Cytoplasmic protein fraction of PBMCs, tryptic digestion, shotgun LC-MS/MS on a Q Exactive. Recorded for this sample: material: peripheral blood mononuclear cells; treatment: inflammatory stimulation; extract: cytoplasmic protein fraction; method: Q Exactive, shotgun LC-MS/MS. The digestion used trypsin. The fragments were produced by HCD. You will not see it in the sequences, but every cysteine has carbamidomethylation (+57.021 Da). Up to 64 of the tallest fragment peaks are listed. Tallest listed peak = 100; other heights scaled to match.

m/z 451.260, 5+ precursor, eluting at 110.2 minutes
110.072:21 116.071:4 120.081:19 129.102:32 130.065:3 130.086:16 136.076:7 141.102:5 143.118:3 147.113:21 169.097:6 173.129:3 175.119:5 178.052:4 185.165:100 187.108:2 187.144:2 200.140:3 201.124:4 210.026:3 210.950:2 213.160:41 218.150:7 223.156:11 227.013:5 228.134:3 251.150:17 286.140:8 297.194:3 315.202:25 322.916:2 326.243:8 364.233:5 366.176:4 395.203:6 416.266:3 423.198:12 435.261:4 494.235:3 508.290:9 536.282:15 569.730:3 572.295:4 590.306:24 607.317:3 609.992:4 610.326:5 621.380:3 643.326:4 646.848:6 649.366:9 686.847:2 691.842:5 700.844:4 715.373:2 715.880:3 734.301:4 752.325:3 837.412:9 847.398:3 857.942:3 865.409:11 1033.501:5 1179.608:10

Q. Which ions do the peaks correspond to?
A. 147.113 [y1+ +K] | 218.150 [y2+ +A] | 315.202 [y3+ +P] | 395.203 [y7++] | 1179.608 [y10+ +PHR] | 590.306 [y10++] | 646.848 [y11++ +I] | 715.373 [y12++ +H] | 857.942 [y15++ +GDL] | 572.295 [y15+++] | 609.992 [y16+++ +L] | 213.160 [b2+ +LV] | 326.243 [b3+ +L] | 129.102 [y1-H2O+] | 130.086 [y1-NH3+] | 200.140 [y2-H2O+] | 201.124 [y2-NH3+] | 297.194 [y3-H2O+] | 185.165 [a2+] | 141.102 [internal PA-CO] | 169.097 [internal PA] | 223.156 [internal LH-CO] | 251.150 [internal LH] | 286.140 [internal LGD] | 364.233 [internal LHI] | 366.176 [internal DLH] | 423.198 [internal GDLH] | 752.325 [internal PHRCNS] | 110.072 [imm. H] | 610.326 [y16+++ isotope] | 715.880 [y12++ isotope]

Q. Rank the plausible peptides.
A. {"LVLVLGDLHIPHRCNSLPAK": "very strong, 99%"}

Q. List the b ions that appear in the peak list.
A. b2 and b3.

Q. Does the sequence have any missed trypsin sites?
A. missed=1; after R13.